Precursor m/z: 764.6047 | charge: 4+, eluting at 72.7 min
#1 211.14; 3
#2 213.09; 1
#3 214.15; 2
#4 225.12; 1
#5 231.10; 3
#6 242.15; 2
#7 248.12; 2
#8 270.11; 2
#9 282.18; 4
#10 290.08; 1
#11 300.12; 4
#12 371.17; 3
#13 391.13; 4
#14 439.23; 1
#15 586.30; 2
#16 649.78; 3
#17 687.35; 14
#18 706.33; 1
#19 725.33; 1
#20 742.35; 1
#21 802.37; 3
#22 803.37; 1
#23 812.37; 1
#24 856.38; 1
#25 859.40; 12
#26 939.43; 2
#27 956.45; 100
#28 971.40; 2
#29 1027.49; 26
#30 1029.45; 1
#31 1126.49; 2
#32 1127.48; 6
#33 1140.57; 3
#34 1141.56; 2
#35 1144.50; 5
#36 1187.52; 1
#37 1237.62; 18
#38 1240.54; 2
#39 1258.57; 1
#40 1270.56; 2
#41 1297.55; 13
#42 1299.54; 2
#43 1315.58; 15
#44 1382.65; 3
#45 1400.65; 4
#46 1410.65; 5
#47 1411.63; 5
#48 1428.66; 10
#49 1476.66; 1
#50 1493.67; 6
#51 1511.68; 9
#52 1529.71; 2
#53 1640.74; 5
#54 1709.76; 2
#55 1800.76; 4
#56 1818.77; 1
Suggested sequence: QLESFHMDGVNGITEC[Carbamidomethyl]PIAPGDTFTYR (99%)
PTMs: carbamidomethylation on C16; Mass error: +1.5 ppm; Matched intensity: 90%; Cleavages seen: 16 of 26; Protein match: Multicopper oxidase (SMACR_03042, A0A8S8ZTW7); Location: 223-249; Taxon: Sordaria macrospora
Fragment matches: y_3 +TYR at 439.23, y_4 +F at 586.30, y_5 +T at 687.35, y_6 +D at 802.37, y_7 +G at 859.40, y_8 +P at 956.45, y_9 +A at 1027.49, y_10 +I at 1140.57, y_11 +P at 1237.62, b_2 +QL at 242.15, b_6 at 742.35, b_10 at 1144.50, b_11 +N at 1258.57, b_12 +G at 1315.58, b_13 +I at 1428.66, b_14 +T at 1529.71, b_16 +EC[Carbamidomethyl] at 1818.77, y_8-17 at 939.43, b_2-17 at 225.12, b_6-17 at 725.33, b_7-17 at 856.38, b_8-17 at 971.40, b_10-18 at 1126.49, b_10-17 at 1127.48, b_11-18 at 1240.54, b_12-18 at 1297.55, b_12-17(2+) at 649.78, b_13-18 at 1410.65, b_13-17 at 1411.63, b_13-17(2+) at 706.33, b_14-18 at 1511.68, b_15-18 at 1640.74, b_16-18 at 1800.76, a_2 at 214.15, TE-18 internal at 213.09, TE internal at 231.10, PGD internal at 270.11, PIA internal at 282.18, EC[Carbamidomethyl] internal at 290.08, C[Carbamidomethyl]PI internal at 371.17, TEC[Carbamidomethyl] internal at 391.13

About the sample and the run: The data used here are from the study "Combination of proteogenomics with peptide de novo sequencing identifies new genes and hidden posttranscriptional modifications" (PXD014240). In terms of species, the sample is from Sordaria macrospora. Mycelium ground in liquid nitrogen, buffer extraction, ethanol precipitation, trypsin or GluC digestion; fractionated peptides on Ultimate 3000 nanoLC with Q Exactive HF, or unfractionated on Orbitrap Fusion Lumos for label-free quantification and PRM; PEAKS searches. Proteolysis was carried out with trypsin.